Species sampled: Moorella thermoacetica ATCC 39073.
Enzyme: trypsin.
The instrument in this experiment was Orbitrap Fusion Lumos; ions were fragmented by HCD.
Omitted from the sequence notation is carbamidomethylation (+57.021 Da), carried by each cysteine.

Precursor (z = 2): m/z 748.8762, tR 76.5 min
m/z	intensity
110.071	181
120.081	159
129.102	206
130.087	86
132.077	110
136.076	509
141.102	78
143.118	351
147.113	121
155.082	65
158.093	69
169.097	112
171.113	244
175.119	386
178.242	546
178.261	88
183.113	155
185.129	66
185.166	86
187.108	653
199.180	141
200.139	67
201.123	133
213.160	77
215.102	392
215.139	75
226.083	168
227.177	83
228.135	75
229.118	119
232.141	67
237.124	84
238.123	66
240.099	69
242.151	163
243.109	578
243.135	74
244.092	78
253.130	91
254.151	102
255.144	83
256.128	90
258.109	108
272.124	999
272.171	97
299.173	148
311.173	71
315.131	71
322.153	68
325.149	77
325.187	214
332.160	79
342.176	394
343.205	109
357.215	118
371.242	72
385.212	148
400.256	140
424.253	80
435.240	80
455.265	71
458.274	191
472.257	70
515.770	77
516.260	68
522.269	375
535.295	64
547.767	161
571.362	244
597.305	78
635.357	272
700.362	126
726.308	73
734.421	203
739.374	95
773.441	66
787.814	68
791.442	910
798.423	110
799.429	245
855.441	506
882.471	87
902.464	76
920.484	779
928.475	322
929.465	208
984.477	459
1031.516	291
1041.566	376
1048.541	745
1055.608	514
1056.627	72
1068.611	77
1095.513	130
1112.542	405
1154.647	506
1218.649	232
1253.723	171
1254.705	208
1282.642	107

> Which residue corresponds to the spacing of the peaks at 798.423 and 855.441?
The distance between the peaks is 57.018, which fits the residue mass of glycine (G), 57.021.

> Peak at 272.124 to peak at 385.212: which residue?
A gap of 113.088 fits leucine or isoleucine (L/I), residue mass 113.084.

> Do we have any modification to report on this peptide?
Yes. Reportable: oxidation on M12.

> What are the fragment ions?
136.076 (Imm-Y); 158.093 (y1-17); 175.119 (y1); 187.108 (a2); 215.102 (b2); 272.124 (b3); 299.173 (int GLQ); 315.131 (int QEG); 322.153 (y2); 357.215 (a4); 371.242 (y3-64); 385.212 (b4); 435.240 (y3); 458.274 (y4-64); 522.269 (y4); 547.767 (y9-18(2+)); 635.357 (y5); 734.421 (y6-64); 791.442 (y7-64); 798.423 (y6); 855.441 (y7); 920.484 (y8-64); 984.477 (y8); 1048.541 (y9-64); 1095.513 (y9-17); 1112.542 (y9); 1218.649 (y11-64); 1282.642 (y11)

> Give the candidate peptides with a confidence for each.
DVGLQEGYLSIM[Oxidation]R (prob. 0.99)
Apparently also in the isolation window: NQVLLEVEVEAPR [z=2] - 243.109 (b2); 272.171 (y2); 342.176 (b3); 455.265 (b4); 700.362 (y6); 799.429 (y7); 928.475 (y8); 1041.566 (y9); 1154.647 (y10)